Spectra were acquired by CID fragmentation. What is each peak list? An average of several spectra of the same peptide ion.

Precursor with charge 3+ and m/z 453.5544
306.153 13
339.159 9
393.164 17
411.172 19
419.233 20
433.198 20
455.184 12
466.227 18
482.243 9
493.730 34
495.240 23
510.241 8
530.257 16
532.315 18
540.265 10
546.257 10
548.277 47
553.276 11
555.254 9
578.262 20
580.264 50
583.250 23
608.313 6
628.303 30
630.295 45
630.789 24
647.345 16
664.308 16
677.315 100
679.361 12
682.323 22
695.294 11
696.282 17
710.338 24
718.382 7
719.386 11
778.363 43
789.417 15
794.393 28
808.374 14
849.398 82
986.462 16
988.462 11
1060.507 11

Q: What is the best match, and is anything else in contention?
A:
- VSWHATPFEER | 0.99

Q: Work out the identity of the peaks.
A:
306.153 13 ?
339.159 9 y(5)++
393.164 17 SWH-H2O internal
411.172 19 SWH internal
419.233 20 ?
433.198 20 y(3)+
455.184 12 ?
466.227 18 ?
482.243 9 a(4)+
493.730 34 y(8)++
495.240 23 ?
510.241 8 b(4)+
530.257 16 ?
532.315 18 ?
540.265 10 ?
546.257 10 ?
548.277 47 ?
553.276 11 ?
555.254 9 ?
578.262 20 y(9)-NH3++
580.264 50 y(4)+
583.250 23 ?
608.313 6 ?
628.303 30 ?
630.295 45 y(10)++
630.789 24 y(10)++ isotope
647.345 16 ?
664.308 16 b(6)-H2O+
677.315 100 y(5)+
679.361 12 ?
682.323 22 b(6)+
695.294 11 ?
696.282 17 ?
710.338 24 ?
718.382 7 ?
719.386 11 ?
778.363 43 y(6)+
789.417 15 ?
794.393 28 ?
808.374 14 ?
849.398 82 y(7)+
986.462 16 y(8)+
988.462 11 ?
1060.507 11 ?

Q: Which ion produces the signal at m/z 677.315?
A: Identity of m/z 677.315: y(5)+ - the last 5 residues (PFEER), charge 1+.

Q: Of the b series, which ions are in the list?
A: b4 and b6.

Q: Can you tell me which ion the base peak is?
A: That's y(5)+ at m/z 677.315, in other words the last 5 residues (PFEER), charge 1+.

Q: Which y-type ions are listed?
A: y3, y4, y5, y6, y7, y8 and y10.